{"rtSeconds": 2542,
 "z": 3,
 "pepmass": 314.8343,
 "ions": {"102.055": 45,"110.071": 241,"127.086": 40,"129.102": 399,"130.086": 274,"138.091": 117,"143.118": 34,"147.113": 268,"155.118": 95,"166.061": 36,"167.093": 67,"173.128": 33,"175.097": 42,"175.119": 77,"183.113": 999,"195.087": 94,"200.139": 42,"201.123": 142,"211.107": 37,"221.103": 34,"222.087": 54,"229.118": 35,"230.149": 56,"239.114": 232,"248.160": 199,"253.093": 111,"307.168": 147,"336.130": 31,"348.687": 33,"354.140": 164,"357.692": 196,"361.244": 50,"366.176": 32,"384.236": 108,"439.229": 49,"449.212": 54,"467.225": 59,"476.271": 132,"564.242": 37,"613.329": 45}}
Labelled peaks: 129.10 -> y1-H2O+, 130.09 -> y1-NH3+, 147.11 -> y1+, 110.07 -> imm. H, 239.11 -> int TH, 248.16 -> y2+, 357.69 -> y6++, 354.14 -> int THD, 307.17 -> y5++, 201.12 -> a2+, 476.27 -> y4+, 253.09 -> int HD, 467.23 -> b4+, 230.15 -> y2-H2O+, 449.21 -> b4-H2O+, 361.24 -> y3+, 439.23 -> a4+, 102.06 -> a1+, 613.33 -> y5+, 564.24 -> b5-H2O+, 211.11 -> b2-H2O+, 229.12 -> b2+, 221.10 -> int TH-H2O, 348.69 -> y6-H2O++, 366.18 -> int HDI, 336.13 -> int THD-H2O
Matches: {"EVTHDITK": 0.99}
PTMs: none; Formula: C40H67N11O15; Calculated mass: 941.4818 Da; Precursor mass error: -0.8 ppm; Share of listed intensity explained: 63%; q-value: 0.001; Protein match: Catalase (CAT, P04040); Protein's organism: Homo sapiens; Precursor neutral mass: 941.481 Da; Termini: one end was not made by the enzyme

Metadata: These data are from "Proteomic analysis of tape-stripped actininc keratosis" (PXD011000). Sample: Homo sapiens. The study evaluates tape stripping of the stratum corneum as a non-invasive way to profile the skin proteome in actinic keratosis. Tape strips from lesional and normal skin of five patients were analysed by label-free LC-MS/MS, each in two technical replicate injections. The sample: material: skin stratum corneum (tape strip); clinical group: normal skin. The protein sample was treated with trypsin for digestion. Instrument and fragmentation method: Q Exactive, HCD.